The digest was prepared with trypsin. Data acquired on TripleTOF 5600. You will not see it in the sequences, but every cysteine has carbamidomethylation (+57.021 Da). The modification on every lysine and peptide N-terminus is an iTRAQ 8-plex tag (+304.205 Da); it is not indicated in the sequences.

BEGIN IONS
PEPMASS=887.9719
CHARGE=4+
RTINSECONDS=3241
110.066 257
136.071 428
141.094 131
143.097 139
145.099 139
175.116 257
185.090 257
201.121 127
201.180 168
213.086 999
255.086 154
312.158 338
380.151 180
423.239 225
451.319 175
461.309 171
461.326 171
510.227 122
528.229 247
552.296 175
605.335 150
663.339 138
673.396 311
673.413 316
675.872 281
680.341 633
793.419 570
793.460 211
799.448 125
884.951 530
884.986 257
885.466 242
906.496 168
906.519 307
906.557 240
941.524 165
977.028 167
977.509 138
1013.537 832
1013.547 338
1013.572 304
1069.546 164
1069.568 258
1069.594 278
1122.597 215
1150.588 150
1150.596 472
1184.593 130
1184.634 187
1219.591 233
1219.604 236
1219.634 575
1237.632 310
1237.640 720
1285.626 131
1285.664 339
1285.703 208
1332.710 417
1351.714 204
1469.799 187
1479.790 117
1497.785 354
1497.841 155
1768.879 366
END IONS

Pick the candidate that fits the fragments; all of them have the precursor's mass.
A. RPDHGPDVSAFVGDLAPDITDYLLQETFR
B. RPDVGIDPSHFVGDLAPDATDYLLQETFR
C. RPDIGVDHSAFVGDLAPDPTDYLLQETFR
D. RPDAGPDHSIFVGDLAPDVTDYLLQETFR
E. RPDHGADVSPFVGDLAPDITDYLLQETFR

Chosen: D (RPDAGPDHSIFVGDLAPDVTDYLLQETFR). Matched b and y ions stand at 10 for A, 10 for B, 10 for C, 17 for D and 10 for E.

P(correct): 99%
Matched peaks: 175.116 (y(1)), 423.239 (y(3)), 680.341 (y(5)), 793.419 (y(6)), 906.496 (y(7)), 1069.568 (y(8)), 1184.593 (y(9)), 1285.626 (y(10)), 461.309 (b(1)), 673.396 (b(3)), 1013.537 (b(7)), 1150.588 (b(8)), 1237.632 (b(9)), 1497.785 (b(11)), 1768.879 (b(14)), 884.951 (b(14)(2+)), 977.028 (b(16)(2+)), 1219.604 (b(9)-H2O), 1332.710 (b(10)-H2O), 1479.790 (b(11)-H2O), 1122.597 (a(8)), 528.229 (internal PDVTD)